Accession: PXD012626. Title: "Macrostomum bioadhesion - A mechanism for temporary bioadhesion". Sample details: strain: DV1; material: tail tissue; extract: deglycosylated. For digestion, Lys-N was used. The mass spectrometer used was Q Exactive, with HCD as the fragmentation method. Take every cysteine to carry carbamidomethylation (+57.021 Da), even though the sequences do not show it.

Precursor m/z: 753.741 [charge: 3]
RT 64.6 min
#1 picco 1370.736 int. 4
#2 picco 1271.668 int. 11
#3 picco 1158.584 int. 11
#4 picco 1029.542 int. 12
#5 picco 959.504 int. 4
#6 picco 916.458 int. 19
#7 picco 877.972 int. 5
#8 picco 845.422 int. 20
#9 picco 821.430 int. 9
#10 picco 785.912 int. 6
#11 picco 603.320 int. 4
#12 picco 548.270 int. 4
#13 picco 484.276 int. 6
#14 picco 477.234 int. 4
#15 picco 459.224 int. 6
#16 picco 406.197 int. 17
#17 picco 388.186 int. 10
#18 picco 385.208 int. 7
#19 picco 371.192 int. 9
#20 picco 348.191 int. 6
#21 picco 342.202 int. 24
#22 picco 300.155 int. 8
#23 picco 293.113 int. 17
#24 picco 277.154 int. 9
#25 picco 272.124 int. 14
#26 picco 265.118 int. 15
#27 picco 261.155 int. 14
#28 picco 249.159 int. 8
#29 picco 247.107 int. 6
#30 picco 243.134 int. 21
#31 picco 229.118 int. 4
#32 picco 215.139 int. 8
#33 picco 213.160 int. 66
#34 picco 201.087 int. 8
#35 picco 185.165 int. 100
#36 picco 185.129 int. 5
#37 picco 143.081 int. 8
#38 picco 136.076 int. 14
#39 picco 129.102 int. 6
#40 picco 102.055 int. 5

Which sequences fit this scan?
VLEYLAAEVLELAGNAARDNK
How sure: firm

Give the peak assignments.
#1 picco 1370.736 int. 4 y13
#2 picco 1271.668 int. 11 y12
#3 picco 1158.584 int. 11 y11
#4 picco 1029.542 int. 12 y10
#5 picco 959.504 int. 4 y18++
#6 picco 916.458 int. 19 y9
#7 picco 877.972 int. 5 y17++
#8 picco 845.422 int. 20 y8
#9 picco 821.430 int. 9 y16++
#10 picco 785.912 int. 6 y15++
#11 picco 603.320 int. 4 y5
#12 picco 548.270 int. 4 unassigned
#13 picco 484.276 int. 6 unassigned
#14 picco 477.234 int. 4 internal-EYLA
#15 picco 459.224 int. 6 unassigned
#16 picco 406.197 int. 17 internal-LEY
#17 picco 388.186 int. 10 internal-LEY-H2O
#18 picco 385.208 int. 7 internal-LAAE
#19 picco 371.192 int. 9 internal-AAEV
#20 picco 348.191 int. 6 internal-YLA
#21 picco 342.202 int. 24 b3
#22 picco 300.155 int. 8 internal-AEV
#23 picco 293.113 int. 17 internal-EY
#24 picco 277.154 int. 9 internal-YL
#25 picco 272.124 int. 14 internal-AAE
#26 picco 265.118 int. 15 internal-EY-CO
#27 picco 261.155 int. 14 y2
#28 picco 249.159 int. 8 internal-YL-CO
#29 picco 247.107 int. 6 unassigned
#30 picco 243.134 int. 21 internal-LE
#31 picco 229.118 int. 4 internal-EV
#32 picco 215.139 int. 8 internal-LE-CO
#33 picco 213.160 int. 66 b2
#34 picco 201.087 int. 8 internal-AE
#35 picco 185.165 int. 100 a2
#36 picco 185.129 int. 5 internal-LA
#37 picco 143.081 int. 8 internal-AA
#38 picco 136.076 int. 14 Imm-Y
#39 picco 129.102 int. 6 y1-H2O
#40 picco 102.055 int. 5 Imm-E

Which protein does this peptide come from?
Histone H2A (BOX15_Mlig008896g1, A0A267E4M0), residues 107 to 127 (not unique: other genes encoding it, 8).

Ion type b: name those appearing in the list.
b2 and b3.